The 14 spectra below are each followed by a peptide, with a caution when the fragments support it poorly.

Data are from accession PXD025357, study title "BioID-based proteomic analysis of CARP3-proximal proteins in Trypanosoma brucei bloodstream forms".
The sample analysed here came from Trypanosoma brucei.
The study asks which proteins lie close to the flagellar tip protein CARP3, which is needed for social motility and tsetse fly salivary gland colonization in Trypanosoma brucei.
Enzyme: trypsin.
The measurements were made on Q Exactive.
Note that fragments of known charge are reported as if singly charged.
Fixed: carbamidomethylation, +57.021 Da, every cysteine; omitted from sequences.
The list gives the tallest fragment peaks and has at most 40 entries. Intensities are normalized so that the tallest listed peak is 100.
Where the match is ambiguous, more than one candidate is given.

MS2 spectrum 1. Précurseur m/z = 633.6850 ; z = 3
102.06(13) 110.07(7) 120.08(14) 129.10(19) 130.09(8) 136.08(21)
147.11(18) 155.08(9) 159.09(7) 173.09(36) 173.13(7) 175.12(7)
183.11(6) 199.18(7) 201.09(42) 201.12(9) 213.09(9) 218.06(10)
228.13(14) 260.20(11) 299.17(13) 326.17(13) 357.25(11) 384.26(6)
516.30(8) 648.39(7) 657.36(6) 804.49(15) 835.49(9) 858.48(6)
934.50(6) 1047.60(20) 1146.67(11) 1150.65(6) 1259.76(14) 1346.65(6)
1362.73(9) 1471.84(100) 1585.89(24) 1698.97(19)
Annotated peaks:
147.11: y1 +K
260.20: y2 +L
648.39: y6
804.49: y8 +GV
1047.60: y10 +DK
1146.67: y11 +V
1259.76: y12 +L
1471.84: y14 +PD
1585.89: y15 +N
1698.97: y16 +L
201.09: b2 +AE
129.10: y1-H2O
130.09: y1-NH3
173.09: a2
173.13: internal SI-CO
183.11: internal SI-H2O
201.12: internal SI
213.09: internal PD
228.13: internal LN
326.17: internal PDL
102.06: Imm-E
Rank 1: AELNPDLVDKGVSTSILK
Assignment confidence: 0.99
Modified residues: none; Elemental formula: C83H143N21O29; Monoisotopic mass: 1898.0361 Da; Bond coverage: 10 of 17; Taxon: Trypanosoma brucei; Measured neutral mass: 1898.033 Da

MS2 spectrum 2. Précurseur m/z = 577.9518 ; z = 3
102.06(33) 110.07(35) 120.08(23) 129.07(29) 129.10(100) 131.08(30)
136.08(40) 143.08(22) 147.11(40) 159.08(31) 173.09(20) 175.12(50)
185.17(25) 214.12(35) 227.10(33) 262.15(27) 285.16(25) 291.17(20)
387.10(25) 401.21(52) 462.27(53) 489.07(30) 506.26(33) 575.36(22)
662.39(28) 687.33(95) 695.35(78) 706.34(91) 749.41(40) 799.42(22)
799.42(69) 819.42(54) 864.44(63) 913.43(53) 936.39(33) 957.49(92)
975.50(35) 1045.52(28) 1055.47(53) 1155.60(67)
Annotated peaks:
147.11: y1 +K
291.17: y3 +GS
506.26: y5 +SQ
706.34: y7 +EA
819.42: y8 +L
1045.52: y10 +PE
159.08: b2 +SA
687.33: b7
913.43: b9 +PE
129.10: y1-H2O
401.21: y4-H2O
131.08: a2
102.06: Imm-E
Rank 1: SAVKDGEPELEASQGSK
Assignment confidence: 0.90
Modified residues: none; Elemental formula: C71H118N20O30; Monoisotopic mass: 1730.8323 Da; Bond coverage: 7 of 16; Taxon: Trypanosoma brucei; Measured neutral mass: 1730.834 Da

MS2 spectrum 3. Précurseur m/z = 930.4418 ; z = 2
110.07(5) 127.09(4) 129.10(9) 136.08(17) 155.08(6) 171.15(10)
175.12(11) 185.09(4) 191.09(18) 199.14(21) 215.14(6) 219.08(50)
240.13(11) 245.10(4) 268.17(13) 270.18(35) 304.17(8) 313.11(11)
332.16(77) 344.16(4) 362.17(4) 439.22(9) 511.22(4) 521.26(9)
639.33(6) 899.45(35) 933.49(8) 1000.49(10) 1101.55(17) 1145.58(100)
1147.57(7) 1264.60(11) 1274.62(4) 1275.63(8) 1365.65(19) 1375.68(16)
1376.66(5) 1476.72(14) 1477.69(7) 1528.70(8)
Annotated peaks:
439.22: y3 +YEK
639.33: y5 +TV
899.45: y7 +PY
1000.49: y8 +T
1101.55: y9 +T
1264.60: y10 +Y
1365.65: y11 +T
1528.70: y12 +Y
219.08: b2 +M[+15.9949]A
332.16: b3 +I
129.10: y1-H2O
521.26: y4-NH3
155.08: b2-CH4SO
268.17: b3-CH4SO
191.09: a2
304.17: a3
344.16: internal TPY-H2O
362.17: internal TPY
136.08: Imm-Y
Rank 1: M[+15.9949]AIYTYTTPYTVYEK
Assignment confidence: 0.99
Modified residues: oxidation on M1; Elemental formula: C87H126N16O27S; Monoisotopic mass: 1858.8699 Da; Bond coverage: 9 of 14; Taxon: Trypanosoma brucei; Measured neutral mass: 1858.869 Da

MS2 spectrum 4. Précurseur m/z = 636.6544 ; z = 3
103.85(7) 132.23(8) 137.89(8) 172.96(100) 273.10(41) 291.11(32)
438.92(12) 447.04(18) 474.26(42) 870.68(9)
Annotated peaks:
474.26: y4
Rank 1: GPTMMSFIDELVLPETK
Assignment confidence: 0.60
Next best: something unlisted 0.40
Measured neutral mass: 1906.941 Da

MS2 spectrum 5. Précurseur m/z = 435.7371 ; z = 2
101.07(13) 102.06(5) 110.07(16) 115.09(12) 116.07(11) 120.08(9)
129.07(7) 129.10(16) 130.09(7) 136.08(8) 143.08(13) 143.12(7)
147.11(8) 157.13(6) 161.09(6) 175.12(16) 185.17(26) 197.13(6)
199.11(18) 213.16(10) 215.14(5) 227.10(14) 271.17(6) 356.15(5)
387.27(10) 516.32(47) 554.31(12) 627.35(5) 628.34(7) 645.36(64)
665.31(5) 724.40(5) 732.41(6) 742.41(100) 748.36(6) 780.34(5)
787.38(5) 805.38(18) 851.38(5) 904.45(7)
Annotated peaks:
175.12: y1 +R
387.27: y3 +VL
516.32: y4 +E
645.36: y5 +E
742.41: y6 +P
129.07: b2 +GA
627.35: y5-H2O
724.40: y6-H2O
101.07: a2
185.17: internal VL-CO
199.11: internal PE-CO
213.16: internal VL
227.10: internal PE
356.15: internal PEE
102.06: Imm-E
Rank 1: GAPEEVLR
Assignment confidence: 0.99
Modified residues: none; Elemental formula: C37H63N11O13; Monoisotopic mass: 869.4607 Da; Bond coverage: 5 of 7; Taxon: Trypanosoma brucei; Measured neutral mass: 869.460 Da

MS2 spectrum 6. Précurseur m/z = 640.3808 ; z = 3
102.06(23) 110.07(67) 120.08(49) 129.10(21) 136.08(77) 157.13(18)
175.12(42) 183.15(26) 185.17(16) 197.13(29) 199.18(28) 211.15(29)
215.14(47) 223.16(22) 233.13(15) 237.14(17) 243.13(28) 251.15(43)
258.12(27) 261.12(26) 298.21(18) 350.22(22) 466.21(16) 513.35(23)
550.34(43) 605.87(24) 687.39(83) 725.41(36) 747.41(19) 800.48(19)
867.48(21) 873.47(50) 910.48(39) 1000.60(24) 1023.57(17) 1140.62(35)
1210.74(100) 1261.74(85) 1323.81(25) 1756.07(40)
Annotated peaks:
175.12: y1 +R
550.34: y4 +YIV
687.39: y5 +H
800.48: y6 +L
1000.60: y8 +SL
1210.74: y10 +PL
605.87: y10^2+
1323.81: y11 +L
1756.07: y15
261.12: b2 +YP
233.13: a2
183.15: internal LP-CO
197.13: internal PV
211.15: internal LP
223.16: internal HL-CO
237.14: internal VH
251.15: internal HL
350.22: internal VHL
110.07: Imm-H
136.08: Imm-Y
Rank 1: YPVVHLPLSLLHYIVR
Assignment confidence: 0.99
Modified residues: none; Elemental formula: C94H147N23O20; Monoisotopic mass: 1918.1193 Da; Bond coverage: 9 of 15; Taxon: Trypanosoma brucei; Measured neutral mass: 1918.121 Da

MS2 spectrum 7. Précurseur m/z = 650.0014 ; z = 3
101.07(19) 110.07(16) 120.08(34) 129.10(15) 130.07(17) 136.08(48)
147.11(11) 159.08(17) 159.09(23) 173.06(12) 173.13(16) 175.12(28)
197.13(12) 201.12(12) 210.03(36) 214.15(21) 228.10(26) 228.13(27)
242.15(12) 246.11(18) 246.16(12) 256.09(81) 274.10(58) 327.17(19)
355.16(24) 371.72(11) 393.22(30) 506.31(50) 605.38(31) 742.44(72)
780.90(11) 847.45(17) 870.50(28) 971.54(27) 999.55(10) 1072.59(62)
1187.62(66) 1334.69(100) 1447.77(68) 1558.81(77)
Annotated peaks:
175.12: y1 +R
246.16: y2 +A
393.22: y3 +F
506.31: y4 +I
605.38: y5 +V
742.44: y6 +H
371.72: y6^2+
870.50: y7 +Q
971.54: y8 +T
1072.59: y9 +T
1187.62: y10 +D
1334.69: y11 +F
1447.77: y12 +L
173.06: b2 +DG
274.10: b3 +T
1558.81: y13-NH3
256.09: b3-H2O
355.16: b4-H2O
246.11: a3
159.08: internal GT
173.13: internal TV-CO
201.12: internal TV
214.15: internal QL-CO
228.13: internal VQ
242.15: internal QL
101.07: Imm-Q
110.07: Imm-H
120.08: Imm-F
Rank 1: DGTVQLFDTTQHVIFAR
Assignment confidence: 0.99
Modified residues: none; Elemental formula: C87H134N24O27; Monoisotopic mass: 1946.9850 Da; Bond coverage: 14 of 16; Taxon: Trypanosoma brucei; Measured neutral mass: 1946.982 Da

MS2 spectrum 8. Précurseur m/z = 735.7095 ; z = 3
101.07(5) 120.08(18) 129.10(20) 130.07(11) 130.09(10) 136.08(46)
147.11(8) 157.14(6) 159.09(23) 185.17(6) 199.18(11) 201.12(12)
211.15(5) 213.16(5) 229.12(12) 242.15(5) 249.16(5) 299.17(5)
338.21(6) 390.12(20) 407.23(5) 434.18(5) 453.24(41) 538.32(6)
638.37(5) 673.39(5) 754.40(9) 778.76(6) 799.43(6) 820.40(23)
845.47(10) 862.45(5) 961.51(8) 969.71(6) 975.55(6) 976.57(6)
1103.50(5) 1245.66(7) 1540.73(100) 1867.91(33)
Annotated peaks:
147.11: y1 +K
1540.73: y13
820.40: y14^2+ +V
1867.91: y16 +DL
338.21: b3 +[-17.0265]-QLI
453.24: b4 +D
129.10: y1-H2O
130.09: y1-NH3
201.12: y2-NH3
185.17: internal LV-CO
213.16: internal LV
229.12: internal ID
101.07: Imm-Q
136.08: Imm-Y
Rank 1: [-17.0265]-QLIDLVGEMDKDIDKQYAK
Assignment confidence: 0.90
Modified residues: cyclisation to pyroglutamate on the N-terminus; Elemental formula: C97H157N23O33S; Monoisotopic mass: 2204.1035 Da; Bond coverage: 5 of 18; Taxon: Trypanosoma brucei; Measured neutral mass: 2204.107 Da

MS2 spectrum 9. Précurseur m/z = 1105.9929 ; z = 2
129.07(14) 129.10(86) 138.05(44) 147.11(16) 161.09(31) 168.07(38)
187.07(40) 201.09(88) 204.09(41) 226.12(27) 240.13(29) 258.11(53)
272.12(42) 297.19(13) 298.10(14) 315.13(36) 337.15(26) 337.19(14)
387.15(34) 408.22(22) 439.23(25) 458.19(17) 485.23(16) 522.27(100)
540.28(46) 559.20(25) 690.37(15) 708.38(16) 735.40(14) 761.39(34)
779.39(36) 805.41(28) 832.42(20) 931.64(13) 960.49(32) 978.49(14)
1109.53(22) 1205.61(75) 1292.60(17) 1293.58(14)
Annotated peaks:
161.09: y2 +AA
540.28: b5
708.38: b7 +PA
779.39: b8 +A
978.49: b10 +AQ
1292.60: b14
272.12: y3-H2O
522.27: b5-H2O
690.37: b7-H2O
761.39: b8-H2O
832.42: b9-H2O
960.49: b10-H2O
240.13: internal APA
258.11: internal AAD
315.13: internal EQG
387.15: internal GEAE
408.22: internal PAPAA
Rank 1: ENKPAPAAAQGAADDEQGEAEAA
Assignment confidence: 0.90
Modified residues: none; Elemental formula: C89H139N27O39; Monoisotopic mass: 2209.9723 Da; Bond coverage: 6 of 22; Taxon: Trypanosoma brucei; Measured neutral mass: 2209.971 Da

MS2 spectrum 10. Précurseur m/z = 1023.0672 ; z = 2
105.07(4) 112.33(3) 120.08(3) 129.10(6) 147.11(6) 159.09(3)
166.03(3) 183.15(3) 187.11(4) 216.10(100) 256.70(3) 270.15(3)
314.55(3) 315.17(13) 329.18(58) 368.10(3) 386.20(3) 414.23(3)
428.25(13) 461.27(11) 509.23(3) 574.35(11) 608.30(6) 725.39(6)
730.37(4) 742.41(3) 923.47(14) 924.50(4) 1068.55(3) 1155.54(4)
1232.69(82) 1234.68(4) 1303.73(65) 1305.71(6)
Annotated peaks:
147.11: y1 +K
461.27: y4 +NTV
574.35: y5 +I
1232.69: y11
1303.73: y12 +A
216.10: b2 +SQ
329.18: b3 +I
428.25: b4 +V
742.41: b7 +TNV
129.10: y1-H2O
725.39: b7-NH3
187.11: internal VS
315.17: internal VTN
414.23: internal VTNV
120.08: Imm-F
Rank 1: SQIVTNVAPLVSFDINTVK
Assignment confidence: 0.99
Modified residues: none; Elemental formula: C92H153N23O29; Monoisotopic mass: 2044.1205 Da; Bond coverage: 8 of 18; Taxon: Trypanosoma brucei; Measured neutral mass: 2044.120 Da

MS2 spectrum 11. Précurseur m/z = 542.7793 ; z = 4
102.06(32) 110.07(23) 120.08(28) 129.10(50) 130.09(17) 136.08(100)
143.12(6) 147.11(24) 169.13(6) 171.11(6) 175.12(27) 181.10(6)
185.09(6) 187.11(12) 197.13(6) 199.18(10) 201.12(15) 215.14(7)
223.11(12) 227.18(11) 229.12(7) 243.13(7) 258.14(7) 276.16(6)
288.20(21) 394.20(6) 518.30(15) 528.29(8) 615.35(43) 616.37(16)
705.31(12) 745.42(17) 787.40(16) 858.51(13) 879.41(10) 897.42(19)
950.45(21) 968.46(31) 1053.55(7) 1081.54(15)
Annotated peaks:
175.12: y1 +R
288.20: y2 +L
518.30: y4 +TE
615.35: y5 +P
171.11: b2 +VA
897.42: b8
968.46: b9 +A
1081.54: b10 +L
879.41: b8-H2O
950.45: b9-H2O
143.12: a2
1053.55: a10
197.13: internal LT-H2O
199.18: internal LL-CO
215.14: internal LT
227.18: internal LL
243.13: internal EL
102.06: Imm-E
110.07: Imm-H
136.08: Imm-Y
Rank 1: VAYHTTHSALLTEEPTELR
Assignment confidence: 0.90
Modified residues: none; Elemental formula: C95H150N26O32; Monoisotopic mass: 2167.0909 Da; Bond coverage: 8 of 18; Taxon: Trypanosoma brucei; Measured neutral mass: 2167.088 Da

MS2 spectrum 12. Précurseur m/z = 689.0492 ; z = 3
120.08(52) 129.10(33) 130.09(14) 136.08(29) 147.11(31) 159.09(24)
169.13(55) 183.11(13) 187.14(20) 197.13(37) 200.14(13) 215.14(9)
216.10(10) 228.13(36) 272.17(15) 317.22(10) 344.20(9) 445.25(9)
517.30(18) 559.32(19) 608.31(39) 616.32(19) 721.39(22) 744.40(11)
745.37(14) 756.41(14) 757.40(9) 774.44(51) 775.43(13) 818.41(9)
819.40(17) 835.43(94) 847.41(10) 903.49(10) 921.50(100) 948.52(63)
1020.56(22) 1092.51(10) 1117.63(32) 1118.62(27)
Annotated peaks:
147.11: y1 +K
317.22: y3 +AV
517.30: y5 +AE
774.44: y8 +GTV
921.50: y9 +F
1020.56: y10 +V
1117.63: y11 +P
559.32: y11^2+
200.14: b2 +KA
344.20: b4 +GS
608.31: b6 +TY
721.39: b7 +L
835.43: b8 +N
948.52: b9 +L
129.10: y1-H2O
130.09: y1-NH3
757.40: y8-NH3
903.49: y9-H2O
183.11: b2-NH3
120.08: b3-H2O^2+
818.41: b8-NH3
169.13: internal PV-CO
197.13: internal PV
216.10: internal AGS
228.13: internal LN
136.08: Imm-Y
Rank 1: KAGSTYLNLPVFGTVAEAVK
Assignment confidence: 0.99
Modified residues: none; Elemental formula: C95H153N23O28; Monoisotopic mass: 2064.1255 Da; Bond coverage: 12 of 19; Taxon: Trypanosoma brucei; Measured neutral mass: 2064.126 Da

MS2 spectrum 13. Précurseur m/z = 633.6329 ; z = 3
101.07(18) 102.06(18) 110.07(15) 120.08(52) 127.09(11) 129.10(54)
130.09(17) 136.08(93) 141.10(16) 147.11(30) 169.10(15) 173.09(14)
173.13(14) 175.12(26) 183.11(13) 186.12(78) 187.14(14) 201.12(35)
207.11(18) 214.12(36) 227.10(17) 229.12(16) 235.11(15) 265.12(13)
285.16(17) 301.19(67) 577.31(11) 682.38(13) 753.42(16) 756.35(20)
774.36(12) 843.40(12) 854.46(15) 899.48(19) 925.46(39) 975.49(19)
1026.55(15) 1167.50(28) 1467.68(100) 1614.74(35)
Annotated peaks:
147.11: y1 +K
301.19: y3 +PG
1467.68: y12
1614.74: y13 +F
843.40: y14^2+ +A
214.12: b2 +NV
285.16: b3 +A
129.10: y1-H2O
130.09: y1-NH3
186.12: a2
227.10: internal PE
265.12: internal TY
102.06: Imm-E
120.08: Imm-F
136.08: Imm-Y
Rank 1: NVAFPEETYRDFEPGK
Assignment confidence: 0.90
Modified residues: none; Elemental formula: C86H123N21O28; Monoisotopic mass: 1897.8846 Da; Bond coverage: 5 of 15; Taxon: Trypanosoma brucei; Measured neutral mass: 1897.877 Da

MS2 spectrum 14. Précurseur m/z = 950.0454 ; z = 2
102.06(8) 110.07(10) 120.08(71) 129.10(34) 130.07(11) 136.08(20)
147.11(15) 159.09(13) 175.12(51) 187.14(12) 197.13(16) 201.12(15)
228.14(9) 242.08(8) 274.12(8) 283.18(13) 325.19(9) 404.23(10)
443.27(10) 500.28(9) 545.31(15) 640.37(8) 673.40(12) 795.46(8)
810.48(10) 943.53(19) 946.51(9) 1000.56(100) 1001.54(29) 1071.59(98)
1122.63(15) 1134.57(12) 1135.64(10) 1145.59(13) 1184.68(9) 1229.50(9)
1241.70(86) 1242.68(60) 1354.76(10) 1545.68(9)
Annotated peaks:
175.12: y1 +R
404.23: y4 +TGA
673.40: y7 +GLV
943.53: y11
1000.56: y12 +G
1071.59: y13 +A
1184.68: y14 +L
1241.70: y15 +G
1354.76: y16 +L
228.14: b3 +GIG
545.31: b6 +FGL
640.37: b7-H2O
810.48: b9-H2O
201.12: internal VT
120.08: Imm-F
Rank 1: GIGFGLLGLAGGAAAGLVTGAR
Assignment confidence: 0.90
Modified residues: none; Elemental formula: C85H143N25O24; Monoisotopic mass: 1898.0738 Da; Bond coverage: 10 of 21; Taxon: Trypanosoma brucei; Measured neutral mass: 1898.076 Da